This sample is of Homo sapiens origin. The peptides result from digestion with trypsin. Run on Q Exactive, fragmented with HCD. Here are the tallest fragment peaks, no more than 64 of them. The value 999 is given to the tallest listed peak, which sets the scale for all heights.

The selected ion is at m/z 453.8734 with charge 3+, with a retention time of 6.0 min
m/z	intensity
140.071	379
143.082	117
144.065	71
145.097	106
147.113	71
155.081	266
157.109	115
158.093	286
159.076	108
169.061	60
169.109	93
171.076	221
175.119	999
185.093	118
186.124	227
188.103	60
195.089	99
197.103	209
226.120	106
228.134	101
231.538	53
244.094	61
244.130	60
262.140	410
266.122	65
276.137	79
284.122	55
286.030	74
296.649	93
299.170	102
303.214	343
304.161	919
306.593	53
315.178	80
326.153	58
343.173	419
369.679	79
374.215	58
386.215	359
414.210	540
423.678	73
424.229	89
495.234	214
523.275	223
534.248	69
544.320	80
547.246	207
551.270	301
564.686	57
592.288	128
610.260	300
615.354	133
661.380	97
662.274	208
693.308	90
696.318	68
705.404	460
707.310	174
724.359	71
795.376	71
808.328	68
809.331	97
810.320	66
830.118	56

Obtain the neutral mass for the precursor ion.
1358.598 Da, the result of (m/z minus 1.00728) times 3.

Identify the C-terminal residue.
That is arginine (R).

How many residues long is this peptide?
Number of residues: 11.

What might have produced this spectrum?
1. RGEAHFDQDER, 99%

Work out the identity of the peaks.
  175.119 y1
  304.161 y2
  547.246 y4
  662.274 y5
  809.331 y6
  343.173 b3
  414.210 b4
  551.270 b5
  276.137 b5(2+)
  157.109 y1-H2O
  158.093 y1-NH3
  197.103 b2-NH3
  534.248 b5-NH3
  315.178 a3
  386.215 a4
  523.275 a5

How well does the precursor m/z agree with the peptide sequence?
Referenced to the computed m/z of 453.8727, the error is +1.5 ppm.

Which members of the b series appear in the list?
b3, b4 and b5.